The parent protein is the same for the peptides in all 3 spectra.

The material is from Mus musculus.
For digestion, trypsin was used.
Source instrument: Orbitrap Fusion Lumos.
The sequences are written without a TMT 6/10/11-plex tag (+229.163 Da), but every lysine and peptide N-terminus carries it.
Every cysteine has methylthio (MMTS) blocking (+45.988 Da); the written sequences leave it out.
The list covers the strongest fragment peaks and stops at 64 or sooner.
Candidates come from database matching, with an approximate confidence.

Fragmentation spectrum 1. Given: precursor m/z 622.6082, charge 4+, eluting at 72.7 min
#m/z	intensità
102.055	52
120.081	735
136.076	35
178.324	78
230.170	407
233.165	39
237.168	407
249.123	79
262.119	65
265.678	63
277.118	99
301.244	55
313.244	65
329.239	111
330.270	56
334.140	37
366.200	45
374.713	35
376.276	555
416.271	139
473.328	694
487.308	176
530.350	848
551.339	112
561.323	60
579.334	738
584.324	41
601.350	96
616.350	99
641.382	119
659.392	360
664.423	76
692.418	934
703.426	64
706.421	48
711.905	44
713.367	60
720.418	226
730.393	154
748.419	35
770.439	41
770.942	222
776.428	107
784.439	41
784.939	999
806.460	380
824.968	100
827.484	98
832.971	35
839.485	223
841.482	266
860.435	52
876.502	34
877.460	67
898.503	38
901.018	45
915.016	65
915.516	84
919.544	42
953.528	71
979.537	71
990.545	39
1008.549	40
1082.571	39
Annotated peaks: 102.055 immonium E, 120.081 immonium F, 136.076 immonium Y, 230.170 cleaved tag, 237.168 y2^2, 249.123 int(FE-CO), 262.119 int(FN), 265.678 y3^2, 277.118 int(FE), 301.244 a1, 329.239 b1, 334.140 int(FEG), 376.276 y1, 416.271 b2, 473.328 y2, 487.308 int(EK), 530.350 y3, 551.339 a3, 561.323 b3-H2O, 579.334 b3, 601.350 int(NEK), 616.350 int(EKE), 641.382 y4-H2O, 659.392 y4, 664.423 a4, 692.418 b4, 703.426 y8^2, 711.905 b8-NH3^2, 720.418 b8^2, 730.393 int(NEKE), 748.419 int(FNEK), 776.428 b9-NH3^2, 784.939 b9^2, 806.460 y5, 824.968 y10^2, 832.971 b10-NH3^2, 839.485 b5, 841.482 b10^2, 898.503 y11^2, 915.016 b11^2, 915.516 b11^2 13C, 919.544 y6, 953.528 b6, 979.537 b12^2, 1082.571 b7
Top candidate: VSYIFNEKEIFEGPK
Certainty: confident, 99%

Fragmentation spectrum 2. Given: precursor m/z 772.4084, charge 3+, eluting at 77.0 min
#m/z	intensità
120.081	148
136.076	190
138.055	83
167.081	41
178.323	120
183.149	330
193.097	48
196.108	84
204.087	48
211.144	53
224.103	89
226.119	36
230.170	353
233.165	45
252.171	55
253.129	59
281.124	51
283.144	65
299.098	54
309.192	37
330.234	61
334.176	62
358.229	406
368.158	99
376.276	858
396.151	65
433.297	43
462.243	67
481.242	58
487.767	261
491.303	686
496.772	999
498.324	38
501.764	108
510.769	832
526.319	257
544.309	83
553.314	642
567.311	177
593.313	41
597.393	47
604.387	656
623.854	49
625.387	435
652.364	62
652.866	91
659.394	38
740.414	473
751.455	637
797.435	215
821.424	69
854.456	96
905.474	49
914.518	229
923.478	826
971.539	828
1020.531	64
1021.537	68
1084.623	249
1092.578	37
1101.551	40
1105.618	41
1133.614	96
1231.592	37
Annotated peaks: 120.081 immonium F, 136.076 immonium Y, 183.149 int(PI-CO), 211.144 int(PI), 230.170 cleaved tag, 330.234 a1, 334.176 int(LGY), 358.229 b1, 368.158 int(GYF), 376.276 y1, 481.242 int(LGYF), 491.303 y2, 498.324 a3, 526.319 b3, 544.309 int(PILGY), 597.393 a4, 604.387 y3, 625.387 b4, 740.414 b5, 751.455 y4, 797.435 b6, 854.456 b7, 914.518 y5, 923.478 b8-H3PO4, 971.539 y6, 1020.531 b9-H3PO4, 1021.537 b9-H3PO4 13C, 1084.623 y7, 1133.614 b10-H3PO4, 1231.592 b10
Top candidate: QPAVDGGS(ph)PILGYFIDK
Certainty: confident, 99%

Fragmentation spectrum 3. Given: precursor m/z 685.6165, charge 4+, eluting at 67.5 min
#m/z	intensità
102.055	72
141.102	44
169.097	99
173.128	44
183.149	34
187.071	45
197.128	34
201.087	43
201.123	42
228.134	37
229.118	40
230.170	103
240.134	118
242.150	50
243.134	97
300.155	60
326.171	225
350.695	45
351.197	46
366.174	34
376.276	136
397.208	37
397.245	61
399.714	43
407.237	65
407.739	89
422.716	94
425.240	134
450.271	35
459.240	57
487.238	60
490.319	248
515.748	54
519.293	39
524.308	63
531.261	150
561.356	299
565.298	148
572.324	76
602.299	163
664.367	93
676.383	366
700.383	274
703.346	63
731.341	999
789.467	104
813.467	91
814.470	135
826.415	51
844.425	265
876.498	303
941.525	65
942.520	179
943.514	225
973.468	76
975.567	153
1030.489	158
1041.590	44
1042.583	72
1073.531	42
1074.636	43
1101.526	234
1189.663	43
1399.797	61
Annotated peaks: 102.055 immonium E, 141.102 int(AP-CO), 169.097 int(AP), 173.128 int(SL-CO), 187.071 int(AD), 201.087 int(AE), 201.123 int(SL), 229.118 int(LD), 230.170 cleaved tag, 240.134 int(APA), 243.134 int(EI), 300.155 int(IEG), 326.171 int(PLD), 376.276 y1, 397.208 int(APLD), 425.240 int(PLDV), 450.271 int(PAAPL), 490.319 y2, 524.308 int(PLDVV), 531.261 b3, 561.356 y3, 565.298 int(PAAPLD), 602.299 b4, 676.383 y4, 703.346 a5, 731.341 b5, 789.467 y5, 826.415 b6-H2O, 844.425 b6, 876.498 y6, 973.468 b7, 975.567 y7, 1030.489 b8, 1073.531 a9, 1074.636 y8, 1101.526 b9, 1189.663 y9, 1399.797 y11
Top candidate: DADAEIEGAPAAPLDVVSLDANK
Certainty: confident, 99%

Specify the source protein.
Myomesin-1 (Myom1, Q62234).